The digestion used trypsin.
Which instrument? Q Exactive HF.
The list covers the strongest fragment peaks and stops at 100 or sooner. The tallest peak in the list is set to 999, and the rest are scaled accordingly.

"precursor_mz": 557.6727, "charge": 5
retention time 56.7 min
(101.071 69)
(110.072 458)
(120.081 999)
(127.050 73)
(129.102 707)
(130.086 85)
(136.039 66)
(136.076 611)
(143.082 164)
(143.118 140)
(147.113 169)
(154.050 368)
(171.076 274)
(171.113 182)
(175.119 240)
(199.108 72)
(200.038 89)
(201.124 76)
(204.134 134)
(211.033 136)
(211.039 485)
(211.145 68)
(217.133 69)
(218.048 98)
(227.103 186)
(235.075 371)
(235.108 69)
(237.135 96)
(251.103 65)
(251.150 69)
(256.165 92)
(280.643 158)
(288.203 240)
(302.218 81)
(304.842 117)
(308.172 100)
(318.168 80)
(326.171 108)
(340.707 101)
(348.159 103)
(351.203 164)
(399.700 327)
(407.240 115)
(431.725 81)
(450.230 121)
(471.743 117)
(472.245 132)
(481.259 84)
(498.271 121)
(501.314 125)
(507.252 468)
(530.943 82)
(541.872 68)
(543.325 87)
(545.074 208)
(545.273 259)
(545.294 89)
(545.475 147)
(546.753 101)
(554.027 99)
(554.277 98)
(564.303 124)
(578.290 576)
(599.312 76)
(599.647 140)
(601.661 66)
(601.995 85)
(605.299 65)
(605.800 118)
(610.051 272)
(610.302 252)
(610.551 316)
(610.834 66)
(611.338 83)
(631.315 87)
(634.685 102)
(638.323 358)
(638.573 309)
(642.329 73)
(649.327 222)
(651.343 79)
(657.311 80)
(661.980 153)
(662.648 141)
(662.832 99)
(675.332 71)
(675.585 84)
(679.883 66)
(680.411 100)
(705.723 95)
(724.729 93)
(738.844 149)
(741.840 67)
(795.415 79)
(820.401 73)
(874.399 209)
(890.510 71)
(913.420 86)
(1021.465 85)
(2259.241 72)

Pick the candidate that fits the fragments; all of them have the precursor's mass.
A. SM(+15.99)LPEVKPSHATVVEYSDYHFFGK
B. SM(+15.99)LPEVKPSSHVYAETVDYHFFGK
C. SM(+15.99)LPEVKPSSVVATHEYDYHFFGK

B - SM(+15.99)LPEVKPSSHVYAETVDYHFFGK. The matched b and y ions number 10 for A, 13 for B and 10 for C.

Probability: 99%
Assigned peaks: 110.072 = H immonium; 120.081 = F immonium; 129.102 = y1-H2O; 130.086 = y1-NH3; 136.076 = Y immonium; 147.113 = y1; 171.076 = b2-CH4SO; 204.134 = y2; 235.075 = b2; 318.168 = y5++; 326.171 = internal PEV; 348.159 = b3; 351.203 = y3; 399.700 = y6++; 498.271 = y4; 605.299 = b11++; 657.311 = y11++; 661.980 = y17+++; 738.844 = y12++; 913.420 = y7